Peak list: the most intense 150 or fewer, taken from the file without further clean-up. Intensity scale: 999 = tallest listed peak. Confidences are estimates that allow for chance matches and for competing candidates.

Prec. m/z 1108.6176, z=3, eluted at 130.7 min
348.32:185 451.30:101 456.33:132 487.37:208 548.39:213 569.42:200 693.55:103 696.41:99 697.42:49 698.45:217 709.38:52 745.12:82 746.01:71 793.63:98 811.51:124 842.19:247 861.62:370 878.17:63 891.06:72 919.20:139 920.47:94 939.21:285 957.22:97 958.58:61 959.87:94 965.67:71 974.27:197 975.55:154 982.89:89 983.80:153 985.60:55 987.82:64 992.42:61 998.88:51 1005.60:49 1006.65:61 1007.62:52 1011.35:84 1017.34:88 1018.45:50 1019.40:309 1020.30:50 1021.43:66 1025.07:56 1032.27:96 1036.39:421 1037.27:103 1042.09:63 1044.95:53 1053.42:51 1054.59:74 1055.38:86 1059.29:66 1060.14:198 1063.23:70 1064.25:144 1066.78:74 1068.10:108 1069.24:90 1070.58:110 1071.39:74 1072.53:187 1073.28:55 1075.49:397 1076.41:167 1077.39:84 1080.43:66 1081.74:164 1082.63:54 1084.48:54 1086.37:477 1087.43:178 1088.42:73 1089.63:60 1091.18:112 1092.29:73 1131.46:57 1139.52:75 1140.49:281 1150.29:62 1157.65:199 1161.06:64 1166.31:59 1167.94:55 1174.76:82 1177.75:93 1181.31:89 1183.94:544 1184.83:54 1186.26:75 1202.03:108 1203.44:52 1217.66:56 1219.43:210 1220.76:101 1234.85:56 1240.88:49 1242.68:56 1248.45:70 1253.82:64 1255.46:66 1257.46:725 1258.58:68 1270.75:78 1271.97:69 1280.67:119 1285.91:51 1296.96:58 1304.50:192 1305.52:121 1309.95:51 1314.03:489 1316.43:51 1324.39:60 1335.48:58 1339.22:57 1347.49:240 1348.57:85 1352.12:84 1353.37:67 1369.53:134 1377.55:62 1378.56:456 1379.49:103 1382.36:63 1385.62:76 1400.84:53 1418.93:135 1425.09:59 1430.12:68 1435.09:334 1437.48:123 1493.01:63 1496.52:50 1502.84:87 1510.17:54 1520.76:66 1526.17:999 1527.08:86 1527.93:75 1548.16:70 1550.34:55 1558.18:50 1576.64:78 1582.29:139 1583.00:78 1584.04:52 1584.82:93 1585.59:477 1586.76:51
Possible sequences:
1. [TMTpro]-C[Trioxidation]LELFSELAEDK[TMTpro]ENYK[TMTpro]K[TMTpro] - 0.90
Chemical formula: C123[13C]28H243N25[15N]8O46S | Calculated mass: 3322.8113 Da | Mass error: +5.9 ppm | Share of listed intensity explained: 28% | Bond coverage: 11 of 16 | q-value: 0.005 | Source protein: Heat shock protein HSP 90-beta (HSP90AB1, P08238) | Protein positions: 412-428 | Measured neutral mass: 3322.831 Da | Residues the ladder does not order: E10-D11, K12-K16
Peaks accounted for: 451.30 y1, 456.33 b1, 569.42 b2, 698.45 b3, 811.51 b4, 861.62 y6++, 919.20 y7++ or y15+++, 957.22 y16+++, 958.58 b5, 983.80 y8++, 1019.40 y9++, 1075.49 y10++, 1140.49 y11++, 1174.76 b7 or y12-H2O++, 1183.94 y12++, 1257.46 y13++, 1314.03 y14++, 1378.56 y15++, 1435.09 y16++, 1437.48 b16++

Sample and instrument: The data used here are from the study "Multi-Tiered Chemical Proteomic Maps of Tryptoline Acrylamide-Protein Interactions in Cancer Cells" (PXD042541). The sample was sourced from Homo sapiens. Sample conditions: strain: Ramos; material: cells. Digestion protease: trypsin. Ions fragmented via CID. Fragment masses are of low resolution, good to about 0.5 m/z.